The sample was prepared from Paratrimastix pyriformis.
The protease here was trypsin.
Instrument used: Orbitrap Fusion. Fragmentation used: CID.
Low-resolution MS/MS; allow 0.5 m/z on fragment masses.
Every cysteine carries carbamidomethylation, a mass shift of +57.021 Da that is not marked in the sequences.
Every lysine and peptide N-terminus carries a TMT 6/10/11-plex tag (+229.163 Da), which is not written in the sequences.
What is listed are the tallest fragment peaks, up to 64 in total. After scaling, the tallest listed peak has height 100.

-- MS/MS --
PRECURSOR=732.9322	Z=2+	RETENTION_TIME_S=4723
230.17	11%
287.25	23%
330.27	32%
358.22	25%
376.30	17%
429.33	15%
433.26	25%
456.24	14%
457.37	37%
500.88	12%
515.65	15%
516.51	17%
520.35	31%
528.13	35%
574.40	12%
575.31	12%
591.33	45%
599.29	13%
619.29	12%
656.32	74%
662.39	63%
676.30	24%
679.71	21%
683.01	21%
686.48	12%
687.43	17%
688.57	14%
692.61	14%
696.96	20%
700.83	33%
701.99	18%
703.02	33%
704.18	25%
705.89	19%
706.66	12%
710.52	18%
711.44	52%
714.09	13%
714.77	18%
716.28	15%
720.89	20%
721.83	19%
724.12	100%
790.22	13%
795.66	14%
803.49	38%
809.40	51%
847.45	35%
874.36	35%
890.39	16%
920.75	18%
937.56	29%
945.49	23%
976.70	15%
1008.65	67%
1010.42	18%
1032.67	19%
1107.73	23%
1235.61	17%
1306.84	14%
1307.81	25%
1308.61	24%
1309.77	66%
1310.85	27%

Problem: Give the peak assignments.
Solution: 376.30 y1 +K, 433.26 y2 +G, 520.35 y3 +S, 591.33 y4 +A, 662.39 y5 +A, 809.40 y6 +F, 937.56 y7 +Q, 1008.65 y8 +A, 1107.73 y9 +V, 287.25 b1 +G, 358.22 b2 +A, 457.37 b3 +V, 656.32 b5 +AQ, 803.49 b6 +F, 874.36 b7 +A, 945.49 b8 +A, 1032.67 b9 +S, 574.40 y4-NH3, 330.27 a2, 429.33 a3, 724.12 parent-H2O^2

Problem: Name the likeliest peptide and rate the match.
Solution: GAVAQFAASGK - 99%

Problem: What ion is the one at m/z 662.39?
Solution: The signal at m/z 662.39 is annotated y5: the last 5 residues (AASGK), charge 1+.

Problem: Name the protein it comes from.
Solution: pyruvate dehydrogenase (NADP(+)) (B0F472), residues 1016 to 1026 (not unique: other genes encoding it, 1).